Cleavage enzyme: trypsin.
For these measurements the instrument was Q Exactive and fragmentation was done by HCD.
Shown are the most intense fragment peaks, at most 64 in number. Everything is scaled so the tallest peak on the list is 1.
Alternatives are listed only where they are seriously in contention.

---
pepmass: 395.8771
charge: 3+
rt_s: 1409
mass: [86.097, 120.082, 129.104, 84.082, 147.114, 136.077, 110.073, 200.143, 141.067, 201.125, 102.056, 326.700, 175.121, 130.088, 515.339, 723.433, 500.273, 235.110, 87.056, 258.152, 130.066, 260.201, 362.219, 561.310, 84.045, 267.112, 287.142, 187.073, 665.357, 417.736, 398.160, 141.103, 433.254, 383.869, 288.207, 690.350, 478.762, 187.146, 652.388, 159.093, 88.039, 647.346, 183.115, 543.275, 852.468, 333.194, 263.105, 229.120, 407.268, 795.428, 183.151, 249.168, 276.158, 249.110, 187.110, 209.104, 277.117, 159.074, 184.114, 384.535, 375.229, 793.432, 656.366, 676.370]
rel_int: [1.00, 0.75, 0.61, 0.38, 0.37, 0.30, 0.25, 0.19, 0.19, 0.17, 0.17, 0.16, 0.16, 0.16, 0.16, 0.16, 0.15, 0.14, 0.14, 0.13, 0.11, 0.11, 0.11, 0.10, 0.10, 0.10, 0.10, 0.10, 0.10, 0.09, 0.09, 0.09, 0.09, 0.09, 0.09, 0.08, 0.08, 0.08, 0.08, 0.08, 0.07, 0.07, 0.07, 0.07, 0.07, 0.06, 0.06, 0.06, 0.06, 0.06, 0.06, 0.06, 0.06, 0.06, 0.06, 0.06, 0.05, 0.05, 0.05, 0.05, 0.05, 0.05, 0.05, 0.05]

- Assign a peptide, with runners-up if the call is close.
  ADFEAHNILR
Reliability: very strong
Other contenders: none

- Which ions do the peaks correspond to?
  175.121 y(1)
288.207 y(2)
515.339 y(4)
652.388 y(5)
326.700 y(5)++
723.433 y(6)
362.219 y(6)++
852.468 y(7)
500.273 y(8)++
187.073 b(2)
417.736 y(7)-H2O++
159.074 a(2)
84.045 E-H2O immonium
86.097 L/I immonium
87.056 N immonium
88.039 D immonium
102.056 E immonium
110.073 H immonium
120.082 F immonium

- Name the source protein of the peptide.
  GMP synthase [glutamine-hydrolyzing] (GMPS, P49915), residues 591 to 600.

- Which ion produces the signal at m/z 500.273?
  m/z 500.273 is identified as y(8)++, representing the last 8 residues (FEAHNILR), charge 2+.

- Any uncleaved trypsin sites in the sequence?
  No.